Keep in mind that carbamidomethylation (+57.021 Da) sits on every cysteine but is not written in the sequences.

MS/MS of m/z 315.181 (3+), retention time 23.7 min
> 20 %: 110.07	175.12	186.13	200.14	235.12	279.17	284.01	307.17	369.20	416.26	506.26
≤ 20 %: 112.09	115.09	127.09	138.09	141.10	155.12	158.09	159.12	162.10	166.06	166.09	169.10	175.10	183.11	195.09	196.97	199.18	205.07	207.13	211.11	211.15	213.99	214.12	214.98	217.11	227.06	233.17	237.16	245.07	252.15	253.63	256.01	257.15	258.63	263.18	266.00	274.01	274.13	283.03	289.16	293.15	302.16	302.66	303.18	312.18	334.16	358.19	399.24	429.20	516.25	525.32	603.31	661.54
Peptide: NLIPHGHR
Certainty: 99%
Calculated mass: 942.5148 Da
Explained intensity: 40%
Cleavages seen: 5 of 7
Protein: Ras-specific guanine nucleotide-releasing factor RalGPS2 (RALGPS2, Q86X27)
Location: 332-339
Taxon: Homo sapiens
Residues whose order the peaks leave open: N1-I3
Fragment matches:
immonium H	110.07
immonium R-NH3	112.09
y1-NH3	158.09
y1	175.12
a2	200.14
b2-NH3	211.11
y4^2	253.63
y5^2	302.16
y2	312.18
y3	369.20
PHGH internal	429.20
y4	506.26
y5	603.31

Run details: The sample is from Homo sapiens. Protease: trypsin. The data were collected using HCD fragmentation.